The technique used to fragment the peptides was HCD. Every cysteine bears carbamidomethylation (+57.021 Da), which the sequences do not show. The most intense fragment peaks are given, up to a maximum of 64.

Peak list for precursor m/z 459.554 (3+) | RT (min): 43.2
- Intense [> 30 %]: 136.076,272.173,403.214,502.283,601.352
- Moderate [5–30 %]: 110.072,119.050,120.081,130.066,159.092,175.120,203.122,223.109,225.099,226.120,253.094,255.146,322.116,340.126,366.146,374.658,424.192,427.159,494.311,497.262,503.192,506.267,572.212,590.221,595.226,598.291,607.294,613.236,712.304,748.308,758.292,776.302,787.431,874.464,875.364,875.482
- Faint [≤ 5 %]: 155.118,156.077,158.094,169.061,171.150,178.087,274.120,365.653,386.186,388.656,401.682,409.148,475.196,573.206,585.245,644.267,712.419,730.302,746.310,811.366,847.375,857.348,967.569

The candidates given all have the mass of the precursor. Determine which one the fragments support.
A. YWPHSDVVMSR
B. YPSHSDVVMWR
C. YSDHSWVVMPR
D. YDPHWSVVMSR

Choose C, YSDHSWVVMPR.

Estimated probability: 99%
Peak annotations: 502.28: y4; 136.08: Y immonium; 403.21: y3; 272.17: y2; 601.35: y5; 255.15: y2-17; 874.46: y7; 175.12: y1; 110.07: H immonium; 787.43: y6; 776.30: b6; 340.13: internal-SDH; 159.09: W immonium; 322.12: internal-SDH-18; 253.09: internal-DH; 758.29: b6-18; 590.22: b5; 225.10: internal-HS; 607.29: y10^2; 875.36: b7; 427.16: internal-SDHS; 497.26: y8-18^2; 748.31: a6; 506.27: y8^2; 223.11: a2; 598.29: y10-18^2; 503.19: b4; 572.21: b5-18; 274.12: internal-SW; 475.20: a4; 388.66: b6^2; 386.19: y3-17; 847.38: a7; 158.09: y1-17